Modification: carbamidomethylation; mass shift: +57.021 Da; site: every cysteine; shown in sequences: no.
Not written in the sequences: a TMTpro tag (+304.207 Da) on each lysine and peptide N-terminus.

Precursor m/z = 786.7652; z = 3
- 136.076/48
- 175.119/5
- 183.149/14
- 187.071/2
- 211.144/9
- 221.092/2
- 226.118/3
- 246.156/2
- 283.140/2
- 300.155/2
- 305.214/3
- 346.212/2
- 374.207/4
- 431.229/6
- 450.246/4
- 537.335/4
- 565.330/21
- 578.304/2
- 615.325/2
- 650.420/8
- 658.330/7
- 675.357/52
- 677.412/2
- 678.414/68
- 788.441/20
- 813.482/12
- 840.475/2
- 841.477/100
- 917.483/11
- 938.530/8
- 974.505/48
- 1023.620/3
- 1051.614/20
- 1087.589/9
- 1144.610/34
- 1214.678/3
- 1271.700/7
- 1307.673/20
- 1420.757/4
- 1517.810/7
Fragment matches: y1 = 175.119; y2 = 246.156; y4 = 450.246; y5 = 578.304; y6 = 675.357; y7 = 788.441; y8 = 917.483; y9 = 974.505; y10 = 1087.589; y11 = 1144.610; y12 = 1307.673; y13 = 1420.757; y14 = 1517.810; b2 = 565.330; b3 = 678.414; b4 = 841.477; b5 = 938.530; b6 = 1051.614; b7 = 1214.678; b8 = 1271.700; y6-NH3 = 658.330; a2 = 537.335; a3 = 650.420; a4 = 813.482; a6 = 1023.620; int(PL-CO) = 183.149; int(GE) = 187.071; int(PL) = 211.144; int(YG) = 221.092; int(PQ) = 226.118; int(PQG) = 283.140; int(LGE) = 300.155; int(LYP) = 374.207; int(PLYG) = 431.229; imm Y = 136.076; whole tag = 305.214
What it could be:
#1 PYLYPLYGLGELPQGFAR	0.99
Formula: C108[13C]7H169N23[15N]2O28; Theoretical neutral mass: 2357.2744 Da; Intensity explained: 99%; Backbone bonds with an ion: 15 of 17; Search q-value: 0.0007; Termini: one end was not made by the enzyme; Residues the ladder does not order: P1-Y2, G15-F16

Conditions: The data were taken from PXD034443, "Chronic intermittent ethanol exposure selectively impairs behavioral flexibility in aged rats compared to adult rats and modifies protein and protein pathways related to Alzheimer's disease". This sample is of Rattus norvegicus origin. Digestion of the proteins employed trypsin. Spectra from Q Exactive HF.